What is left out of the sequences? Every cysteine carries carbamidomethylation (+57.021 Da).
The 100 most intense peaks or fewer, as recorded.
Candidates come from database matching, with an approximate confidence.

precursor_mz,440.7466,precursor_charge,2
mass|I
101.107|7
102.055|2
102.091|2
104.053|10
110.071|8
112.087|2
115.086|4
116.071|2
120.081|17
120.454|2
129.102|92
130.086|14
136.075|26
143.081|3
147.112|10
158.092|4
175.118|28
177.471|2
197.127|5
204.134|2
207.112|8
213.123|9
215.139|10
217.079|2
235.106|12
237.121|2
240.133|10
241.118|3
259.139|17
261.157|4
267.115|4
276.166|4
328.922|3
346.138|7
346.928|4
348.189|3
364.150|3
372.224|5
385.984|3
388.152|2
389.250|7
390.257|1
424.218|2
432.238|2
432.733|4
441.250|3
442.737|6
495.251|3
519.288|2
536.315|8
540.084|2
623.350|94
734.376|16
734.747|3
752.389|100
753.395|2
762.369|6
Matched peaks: 101.107 (a1) | 102.055 (E immonium) | 112.087 (R-NH3 immonium) | 120.081 (F immonium) | 158.092 (y1-NH3) | 175.118 (y1) | 197.127 (internal-LT-H2O) | 207.112 (internal-SF-CO) | 215.139 (internal-LT) | 217.079 (internal-ES) | 235.106 (internal-SF) | 240.133 (b2-H2O) | 241.118 (b2-NH3) | 259.139 (y2-NH3) | 261.157 (internal-FL) | 276.166 (y2) | 346.138 (internal-ESF-H2O) | 348.189 (internal-SFL) | 364.150 (internal-ESF) | 372.224 (y3-NH3) | 389.250 (y3) | 390.257 (y3 M+1) | 432.238 (precursor-NH3^2) | 519.288 (y4-NH3) | 536.315 (y4) | 623.350 (y5) | 734.376 (y6-H2O) | 752.389 (y6) | 753.395 (y6 M+1)
Putative IDs:
* KESFLTR, 99%
Calculated mass: 879.4814 Da | Matched intensity: 62% | Backbone bonds with an ion: 6 of 6 | Protein match: Uncharacterized protein (HMPREF9195_00840, A0AA87NSV0) | Residues: 5-11 | Observed mass: 879.479 Da | Order not fixed by the main ion series: none

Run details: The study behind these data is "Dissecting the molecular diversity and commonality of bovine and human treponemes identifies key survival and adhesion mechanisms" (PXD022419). The sample: material: cell pellet. Digest: trypsin. Instrument | Q Exactive.